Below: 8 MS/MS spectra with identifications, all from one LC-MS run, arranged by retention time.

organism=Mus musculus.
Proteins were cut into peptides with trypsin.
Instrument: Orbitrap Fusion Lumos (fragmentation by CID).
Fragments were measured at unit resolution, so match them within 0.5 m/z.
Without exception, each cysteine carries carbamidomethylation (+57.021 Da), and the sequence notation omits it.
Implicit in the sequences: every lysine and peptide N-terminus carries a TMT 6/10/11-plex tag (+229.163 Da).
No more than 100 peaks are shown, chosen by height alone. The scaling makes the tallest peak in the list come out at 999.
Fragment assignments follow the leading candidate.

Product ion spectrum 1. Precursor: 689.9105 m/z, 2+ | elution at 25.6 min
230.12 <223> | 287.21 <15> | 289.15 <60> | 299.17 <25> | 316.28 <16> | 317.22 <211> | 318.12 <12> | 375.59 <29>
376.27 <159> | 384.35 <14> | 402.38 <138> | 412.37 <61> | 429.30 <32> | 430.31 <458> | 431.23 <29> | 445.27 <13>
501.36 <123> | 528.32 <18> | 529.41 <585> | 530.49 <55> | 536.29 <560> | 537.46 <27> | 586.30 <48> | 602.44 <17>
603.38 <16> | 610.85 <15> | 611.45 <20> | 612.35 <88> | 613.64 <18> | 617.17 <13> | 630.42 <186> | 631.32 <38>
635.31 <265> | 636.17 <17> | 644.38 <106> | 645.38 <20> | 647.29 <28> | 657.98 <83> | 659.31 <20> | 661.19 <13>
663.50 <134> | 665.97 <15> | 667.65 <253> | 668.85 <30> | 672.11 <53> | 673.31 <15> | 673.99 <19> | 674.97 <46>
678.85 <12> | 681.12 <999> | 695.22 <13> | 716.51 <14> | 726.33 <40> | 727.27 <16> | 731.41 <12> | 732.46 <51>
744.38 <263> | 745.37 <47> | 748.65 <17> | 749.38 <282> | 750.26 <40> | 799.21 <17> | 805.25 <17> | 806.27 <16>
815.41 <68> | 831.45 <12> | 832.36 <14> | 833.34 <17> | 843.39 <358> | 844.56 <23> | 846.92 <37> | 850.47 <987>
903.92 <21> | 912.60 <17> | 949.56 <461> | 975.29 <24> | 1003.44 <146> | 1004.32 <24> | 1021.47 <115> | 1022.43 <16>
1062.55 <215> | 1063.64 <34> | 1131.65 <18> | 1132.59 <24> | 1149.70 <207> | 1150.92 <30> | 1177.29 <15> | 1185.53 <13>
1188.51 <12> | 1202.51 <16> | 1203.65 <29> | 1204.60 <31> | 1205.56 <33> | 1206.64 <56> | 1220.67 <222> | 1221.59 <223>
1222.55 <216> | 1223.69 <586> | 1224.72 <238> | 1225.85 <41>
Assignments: 376.27 y1 +K; 536.29 y2 +C; 635.31 y3 +V; 749.38 y4 +N; 850.47 y5 +T; 949.56 y6 +V; 1062.55 y7 +L; 317.22 b1 +S; 430.31 b2 +L; 529.41 b3 +V; 630.42 b4 +T; 744.38 b5 +N; 843.39 b6 +V; 1003.44 b7 +C; 732.46 y4-17; 412.37 b2-18; 612.35 b4-18; 726.33 b5-18; 289.15 a1; 402.38 a2; 501.36 a3; 681.12 parent-18^2; 431.23 b2 iso1; 530.49 b3 iso1; 537.46 y2 iso1; 631.32 b4 iso1; 636.17 y3 iso1; 727.27 b5-18 iso1; 745.37 b5 iso1; 750.26 y4 iso1; 844.56 b6 iso1; 1004.32 b7 iso1; 1063.64 y7 iso1
Best candidate: SLVTNVCK (near certain)
Mods: only the fixed ones; Residues the ladder does not order: none

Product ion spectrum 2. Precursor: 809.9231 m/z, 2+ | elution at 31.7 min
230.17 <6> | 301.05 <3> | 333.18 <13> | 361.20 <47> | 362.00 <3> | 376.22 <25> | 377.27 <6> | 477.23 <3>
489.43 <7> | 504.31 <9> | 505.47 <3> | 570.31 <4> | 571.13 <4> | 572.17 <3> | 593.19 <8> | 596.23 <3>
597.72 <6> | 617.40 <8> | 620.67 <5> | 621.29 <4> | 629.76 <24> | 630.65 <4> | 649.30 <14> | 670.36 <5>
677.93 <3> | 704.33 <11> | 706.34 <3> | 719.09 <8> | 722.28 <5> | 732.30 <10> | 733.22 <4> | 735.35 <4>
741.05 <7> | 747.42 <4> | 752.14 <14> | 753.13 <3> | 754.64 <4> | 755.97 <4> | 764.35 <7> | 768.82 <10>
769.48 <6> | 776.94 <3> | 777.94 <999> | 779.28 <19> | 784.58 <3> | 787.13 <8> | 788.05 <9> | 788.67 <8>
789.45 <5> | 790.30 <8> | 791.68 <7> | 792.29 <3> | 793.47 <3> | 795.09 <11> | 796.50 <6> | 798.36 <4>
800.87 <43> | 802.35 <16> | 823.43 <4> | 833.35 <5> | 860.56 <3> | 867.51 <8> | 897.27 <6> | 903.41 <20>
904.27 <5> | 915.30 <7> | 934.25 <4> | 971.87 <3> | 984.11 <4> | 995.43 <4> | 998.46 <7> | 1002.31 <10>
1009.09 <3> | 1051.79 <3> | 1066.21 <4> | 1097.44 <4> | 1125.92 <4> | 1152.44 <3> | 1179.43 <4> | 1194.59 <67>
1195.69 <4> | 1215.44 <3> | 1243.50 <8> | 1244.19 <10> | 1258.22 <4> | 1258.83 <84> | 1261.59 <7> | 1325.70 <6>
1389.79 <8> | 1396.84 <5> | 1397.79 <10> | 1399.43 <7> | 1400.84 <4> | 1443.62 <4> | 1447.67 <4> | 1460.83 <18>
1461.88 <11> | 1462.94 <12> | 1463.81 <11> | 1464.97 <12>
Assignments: 376.22 y1 +K; 1258.83 y8; 629.76 y8^2; 361.20 b1 +M; 800.87 parent-18^2; 362.00 b1 iso1; 377.27 y1 iso1
Best candidate: MPYTTM(+15.99)CIK (very likely)
Mods: oxidation on M6; Residues the ladder does not order: P2-I8

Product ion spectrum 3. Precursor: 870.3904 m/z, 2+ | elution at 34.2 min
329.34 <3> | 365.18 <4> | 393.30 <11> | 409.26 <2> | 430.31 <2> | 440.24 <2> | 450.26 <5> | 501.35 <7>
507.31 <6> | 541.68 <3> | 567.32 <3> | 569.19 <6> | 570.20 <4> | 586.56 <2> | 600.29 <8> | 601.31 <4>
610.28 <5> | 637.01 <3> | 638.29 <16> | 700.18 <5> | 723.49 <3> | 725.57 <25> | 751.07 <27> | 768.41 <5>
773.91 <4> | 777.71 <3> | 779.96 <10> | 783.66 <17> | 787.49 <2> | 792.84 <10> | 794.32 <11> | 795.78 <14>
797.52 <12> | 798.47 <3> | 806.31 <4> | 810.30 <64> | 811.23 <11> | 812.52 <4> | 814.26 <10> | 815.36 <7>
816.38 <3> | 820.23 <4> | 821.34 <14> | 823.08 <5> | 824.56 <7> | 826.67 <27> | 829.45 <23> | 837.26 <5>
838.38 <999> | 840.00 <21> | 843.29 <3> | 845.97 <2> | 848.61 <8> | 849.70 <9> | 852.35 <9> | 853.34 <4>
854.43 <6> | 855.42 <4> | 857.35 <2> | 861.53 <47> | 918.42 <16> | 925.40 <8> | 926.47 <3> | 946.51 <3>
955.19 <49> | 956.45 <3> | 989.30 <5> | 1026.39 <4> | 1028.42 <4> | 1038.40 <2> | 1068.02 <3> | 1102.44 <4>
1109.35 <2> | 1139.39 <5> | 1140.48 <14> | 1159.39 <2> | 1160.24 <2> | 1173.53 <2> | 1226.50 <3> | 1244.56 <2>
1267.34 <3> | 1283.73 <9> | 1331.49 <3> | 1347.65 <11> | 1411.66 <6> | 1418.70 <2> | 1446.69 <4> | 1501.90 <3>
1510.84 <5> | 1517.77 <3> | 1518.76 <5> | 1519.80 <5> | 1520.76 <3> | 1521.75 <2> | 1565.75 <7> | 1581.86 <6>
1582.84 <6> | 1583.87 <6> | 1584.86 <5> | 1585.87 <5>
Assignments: 838.38 a6; 861.53 parent-18^2
Best candidate: YGGMLDCM(+15.99)ASSFR (very likely)
Mods: oxidation on M8; Residues the ladder does not order: Y1-R13

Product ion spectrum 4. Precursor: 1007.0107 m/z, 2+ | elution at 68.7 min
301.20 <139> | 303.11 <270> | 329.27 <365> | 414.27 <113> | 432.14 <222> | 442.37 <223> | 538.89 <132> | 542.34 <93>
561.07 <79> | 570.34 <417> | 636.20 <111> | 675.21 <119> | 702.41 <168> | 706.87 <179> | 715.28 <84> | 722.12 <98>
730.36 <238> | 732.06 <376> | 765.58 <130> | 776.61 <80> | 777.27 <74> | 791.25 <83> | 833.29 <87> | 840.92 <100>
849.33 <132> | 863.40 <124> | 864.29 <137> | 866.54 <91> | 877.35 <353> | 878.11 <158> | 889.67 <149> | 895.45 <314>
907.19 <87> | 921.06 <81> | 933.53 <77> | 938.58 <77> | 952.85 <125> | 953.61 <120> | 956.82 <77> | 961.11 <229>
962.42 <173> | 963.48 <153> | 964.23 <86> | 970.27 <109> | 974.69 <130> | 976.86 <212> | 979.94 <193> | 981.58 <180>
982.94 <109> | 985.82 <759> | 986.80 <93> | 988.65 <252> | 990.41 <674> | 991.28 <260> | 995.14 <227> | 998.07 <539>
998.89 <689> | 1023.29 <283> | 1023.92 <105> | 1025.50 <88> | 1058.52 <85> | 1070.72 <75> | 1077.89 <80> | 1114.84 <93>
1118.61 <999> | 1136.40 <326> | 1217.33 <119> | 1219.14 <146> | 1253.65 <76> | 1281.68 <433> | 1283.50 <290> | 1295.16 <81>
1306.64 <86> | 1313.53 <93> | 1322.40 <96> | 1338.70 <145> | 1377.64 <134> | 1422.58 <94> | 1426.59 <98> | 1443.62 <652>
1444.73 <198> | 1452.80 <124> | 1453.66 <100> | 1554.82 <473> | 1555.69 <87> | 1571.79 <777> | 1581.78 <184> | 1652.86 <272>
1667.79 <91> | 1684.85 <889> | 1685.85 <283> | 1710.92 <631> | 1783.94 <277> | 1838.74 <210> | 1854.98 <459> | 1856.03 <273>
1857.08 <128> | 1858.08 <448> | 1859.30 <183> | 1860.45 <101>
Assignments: 303.11 y2 +QR; 432.14 y3 +E; 561.07 y4 +E; 675.21 y5 +N; 732.06 y6 +G; 895.45 y7 +Y; 1023.29 y8 +Q; 1136.40 y9 +I; 1283.50 y10 +F; 1443.62 y11 +C; 1571.79 y12 +Q; 1684.85 y13 +I; 329.27 b1 +V; 442.37 b2 +I; 570.34 b3 +Q; 730.36 b4 +C; 877.35 b5 +F; 990.41 b6 +I; 1118.61 b7 +Q; 1281.68 b8 +Y; 1338.70 b9 +G; 1452.80 b10 +N; 1581.78 b11 +E; 1710.92 b12 +E; 1838.74 b13 +Q; 715.28 y6-17; 1426.59 y11-17; 777.27 y12-18^2; 1667.79 y13-17; 301.20 a1; 414.27 a2; 542.34 a3; 702.41 a4; 849.33 a5; 962.42 a6; 1253.65 a8; 998.07 parent-18^2; 998.89 parent-17^2; 991.28 b6 iso1; 1444.73 y11 iso1; 1453.66 b10 iso1; 1685.85 y13 iso1
Best candidate: VIQCFIQYGNEEQR (near certain)
Mods: only the fixed ones; Residues the ladder does not order: none

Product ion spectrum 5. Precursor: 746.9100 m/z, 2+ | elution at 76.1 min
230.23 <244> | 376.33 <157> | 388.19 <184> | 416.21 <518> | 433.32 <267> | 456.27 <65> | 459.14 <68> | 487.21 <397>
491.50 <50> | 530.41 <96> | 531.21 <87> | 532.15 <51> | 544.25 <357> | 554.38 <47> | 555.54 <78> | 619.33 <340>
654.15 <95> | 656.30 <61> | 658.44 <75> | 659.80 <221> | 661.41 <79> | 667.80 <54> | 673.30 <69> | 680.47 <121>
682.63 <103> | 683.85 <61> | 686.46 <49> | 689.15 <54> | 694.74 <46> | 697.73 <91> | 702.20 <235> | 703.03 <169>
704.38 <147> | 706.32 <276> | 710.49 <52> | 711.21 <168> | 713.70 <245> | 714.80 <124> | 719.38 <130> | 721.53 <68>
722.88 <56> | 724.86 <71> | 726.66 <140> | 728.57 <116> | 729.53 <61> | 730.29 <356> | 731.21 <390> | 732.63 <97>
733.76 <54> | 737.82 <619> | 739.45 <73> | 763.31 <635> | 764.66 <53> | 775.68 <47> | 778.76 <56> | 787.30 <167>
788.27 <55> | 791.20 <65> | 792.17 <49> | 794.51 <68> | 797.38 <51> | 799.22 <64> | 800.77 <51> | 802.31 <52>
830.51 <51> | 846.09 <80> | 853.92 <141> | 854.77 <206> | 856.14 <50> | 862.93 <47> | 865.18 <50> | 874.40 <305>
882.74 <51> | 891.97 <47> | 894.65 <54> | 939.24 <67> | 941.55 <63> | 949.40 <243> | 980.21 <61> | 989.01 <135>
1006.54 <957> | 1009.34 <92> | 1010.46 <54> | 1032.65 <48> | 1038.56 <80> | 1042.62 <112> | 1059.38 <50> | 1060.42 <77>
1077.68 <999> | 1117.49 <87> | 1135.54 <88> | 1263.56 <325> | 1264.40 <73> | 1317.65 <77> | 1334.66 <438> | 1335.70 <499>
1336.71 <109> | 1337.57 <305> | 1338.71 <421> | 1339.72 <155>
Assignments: 376.33 y1 +K; 433.32 y2 +G; 619.33 y3 +W; 706.32 y4 +S; 763.31 y5 +G; 949.40 y6 +W; 1006.54 y7 +G; 1077.68 y8 +A; 416.21 b1 +W; 487.21 b2 +A; 544.25 b3 +G; 730.29 b4 +W; 787.30 b5 +G; 874.40 b6 +S; 1117.49 b8 +WG; 530.41 y8-18^2; 388.19 a1; 737.82 parent-18^2; 788.27 b5 iso1
Best candidate: WAGWGSWGK (near certain)
Mods: only the fixed ones; Residues the ladder does not order: none

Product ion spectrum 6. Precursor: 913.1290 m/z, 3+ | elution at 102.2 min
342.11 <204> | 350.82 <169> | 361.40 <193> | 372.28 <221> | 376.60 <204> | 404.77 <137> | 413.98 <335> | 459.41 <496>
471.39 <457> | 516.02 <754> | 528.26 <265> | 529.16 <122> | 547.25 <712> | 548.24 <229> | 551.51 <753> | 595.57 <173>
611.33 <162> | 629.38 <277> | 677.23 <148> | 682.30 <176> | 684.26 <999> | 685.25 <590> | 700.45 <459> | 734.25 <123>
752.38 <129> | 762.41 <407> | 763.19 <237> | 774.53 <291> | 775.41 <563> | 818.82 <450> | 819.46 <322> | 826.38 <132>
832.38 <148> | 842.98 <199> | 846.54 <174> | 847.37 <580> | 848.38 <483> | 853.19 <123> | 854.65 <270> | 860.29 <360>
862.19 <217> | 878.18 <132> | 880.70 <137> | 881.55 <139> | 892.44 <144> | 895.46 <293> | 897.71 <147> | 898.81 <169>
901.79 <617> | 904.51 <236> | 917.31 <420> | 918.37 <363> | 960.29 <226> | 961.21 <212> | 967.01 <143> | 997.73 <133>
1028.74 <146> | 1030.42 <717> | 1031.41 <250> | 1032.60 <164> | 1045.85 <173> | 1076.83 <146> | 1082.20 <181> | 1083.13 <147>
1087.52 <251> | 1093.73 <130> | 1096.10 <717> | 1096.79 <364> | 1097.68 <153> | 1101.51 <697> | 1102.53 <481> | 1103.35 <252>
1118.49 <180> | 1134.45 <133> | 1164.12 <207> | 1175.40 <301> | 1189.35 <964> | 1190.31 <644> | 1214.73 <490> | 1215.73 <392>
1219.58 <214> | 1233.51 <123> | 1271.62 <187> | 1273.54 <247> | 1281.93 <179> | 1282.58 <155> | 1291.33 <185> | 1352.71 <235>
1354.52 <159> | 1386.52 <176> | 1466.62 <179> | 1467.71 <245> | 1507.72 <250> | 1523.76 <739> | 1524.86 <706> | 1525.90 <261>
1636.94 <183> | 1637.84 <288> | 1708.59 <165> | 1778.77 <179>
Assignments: 361.40 y3 +SVR; 547.25 y4 +W; 684.26 y5 +H; 847.37 y6 +Y; 960.29 y7 +L; 1352.71 y10 +YND; 1466.62 y11 +N; 734.25 y11^2; 1523.76 y12 +G; 762.41 y12^2; 1636.94 y13 +L; 818.82 y13^2; 854.65 y14^2 +A; 1134.45 y20^2; 1219.58 y22^2 +AV; 372.28 b2 +AA; 471.39 b3 +V; 528.26 b4 +G; 629.38 b5 +T; 700.45 b6 +A; 860.29 b7 +C; 917.31 b8 +G; 1030.42 b9 +L; 1101.51 b10 +A; 1214.73 b11 +L; 1271.62 b12 +G; 1096.10 b19^2; 1282.58 b22^2 +WSV; 611.33 b5-18; 682.30 b6-18; 832.38 b15^2 or a7; 1189.35 y9 or b20^2; 529.16 b4 iso1; 548.24 y4 iso1; 1031.41 b9 iso1; 1102.53 b10 iso1; 1215.73 b11 iso1; 1524.86 y12 iso1
Best candidate: AAVGTACGLALGNYNDLYHWSVR (near certain)
Mods: only the fixed ones; Residues the ladder does not order: Y14-D16, S21-V22

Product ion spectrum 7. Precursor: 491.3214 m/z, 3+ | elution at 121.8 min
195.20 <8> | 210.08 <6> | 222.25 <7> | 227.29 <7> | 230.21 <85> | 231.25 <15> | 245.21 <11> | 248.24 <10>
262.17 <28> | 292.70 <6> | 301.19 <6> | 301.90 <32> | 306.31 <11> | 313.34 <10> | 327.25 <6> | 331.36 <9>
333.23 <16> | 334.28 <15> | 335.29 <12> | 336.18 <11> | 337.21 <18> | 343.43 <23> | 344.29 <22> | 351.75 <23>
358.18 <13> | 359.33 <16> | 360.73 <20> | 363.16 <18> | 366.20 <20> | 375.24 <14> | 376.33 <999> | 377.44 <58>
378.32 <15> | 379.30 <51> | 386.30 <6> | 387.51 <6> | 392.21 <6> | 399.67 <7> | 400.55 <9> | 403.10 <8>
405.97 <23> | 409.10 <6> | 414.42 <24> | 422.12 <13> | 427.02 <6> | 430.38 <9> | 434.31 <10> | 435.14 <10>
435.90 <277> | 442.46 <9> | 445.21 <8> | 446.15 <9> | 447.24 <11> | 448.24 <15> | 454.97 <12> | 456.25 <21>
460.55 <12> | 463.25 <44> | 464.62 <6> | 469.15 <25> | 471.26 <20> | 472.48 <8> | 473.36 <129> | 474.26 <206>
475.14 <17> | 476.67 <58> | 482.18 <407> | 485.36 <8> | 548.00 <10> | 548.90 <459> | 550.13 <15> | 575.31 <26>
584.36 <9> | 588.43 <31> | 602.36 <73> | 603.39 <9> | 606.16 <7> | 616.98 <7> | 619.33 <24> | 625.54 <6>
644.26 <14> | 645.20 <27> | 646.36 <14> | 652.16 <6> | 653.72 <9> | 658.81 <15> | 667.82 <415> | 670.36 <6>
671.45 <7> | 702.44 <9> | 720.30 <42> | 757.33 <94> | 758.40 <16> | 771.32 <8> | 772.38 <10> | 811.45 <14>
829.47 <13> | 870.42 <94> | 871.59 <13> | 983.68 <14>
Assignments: 376.33 y1 +K; 602.36 y3 +LL; 301.90 y3^2; 757.33 b5; 379.30 b5^2; 870.42 b6 +I; 435.90 b6^2; 548.90 b8^2 +LL; 377.44 y1 iso1; 603.39 y3 iso1; 758.40 b5 iso1; 871.59 b6 iso1
Best candidate: DIGELILLK (near certain)
Mods: only the fixed ones; Residues the ladder does not order: D1-L5

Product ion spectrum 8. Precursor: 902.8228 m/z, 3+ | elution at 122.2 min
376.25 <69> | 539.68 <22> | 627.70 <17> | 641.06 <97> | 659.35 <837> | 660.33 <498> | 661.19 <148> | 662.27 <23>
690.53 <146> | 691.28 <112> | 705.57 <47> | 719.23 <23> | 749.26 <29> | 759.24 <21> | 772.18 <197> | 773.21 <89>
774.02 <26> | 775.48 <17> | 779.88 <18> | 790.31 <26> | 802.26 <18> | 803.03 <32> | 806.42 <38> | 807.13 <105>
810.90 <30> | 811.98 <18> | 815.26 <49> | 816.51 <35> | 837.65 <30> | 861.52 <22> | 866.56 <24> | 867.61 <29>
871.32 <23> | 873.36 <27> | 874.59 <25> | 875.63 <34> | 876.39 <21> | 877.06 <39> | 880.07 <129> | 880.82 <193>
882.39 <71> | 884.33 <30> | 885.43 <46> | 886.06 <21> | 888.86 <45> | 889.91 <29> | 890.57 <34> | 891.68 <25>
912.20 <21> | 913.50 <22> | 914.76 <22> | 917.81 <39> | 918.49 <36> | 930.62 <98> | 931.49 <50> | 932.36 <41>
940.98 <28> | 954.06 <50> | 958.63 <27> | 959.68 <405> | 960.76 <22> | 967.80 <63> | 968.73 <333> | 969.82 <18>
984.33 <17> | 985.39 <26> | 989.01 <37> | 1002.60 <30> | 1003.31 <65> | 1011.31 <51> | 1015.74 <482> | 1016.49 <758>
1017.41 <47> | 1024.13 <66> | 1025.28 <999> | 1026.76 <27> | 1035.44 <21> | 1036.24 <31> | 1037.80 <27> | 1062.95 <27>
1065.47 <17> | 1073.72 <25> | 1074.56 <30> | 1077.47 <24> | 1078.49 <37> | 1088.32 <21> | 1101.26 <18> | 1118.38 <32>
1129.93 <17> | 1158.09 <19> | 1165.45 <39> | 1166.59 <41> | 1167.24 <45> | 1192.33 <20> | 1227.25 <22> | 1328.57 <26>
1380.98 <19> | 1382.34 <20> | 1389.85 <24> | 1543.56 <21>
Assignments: 376.25 y1 +K; 659.35 y3 +PW; 873.36 y5 +TL; 930.62 y6 +G; 807.13 y12^2; 1036.24 y16^2; 641.06 b10^2; 690.53 b11^2 +V; 772.18 b12^2 +Y; 880.07 b14-18^2; 1015.74 b17-18^2; 931.49 y6 iso1
Best candidate: HGVLLTEDGEVYSFGTLPWK (near certain)
Mods: only the fixed ones; Residues the ladder does not order: H1-L4, L5-D8, G9-E10, S13-F14, T16-L17, P18-W19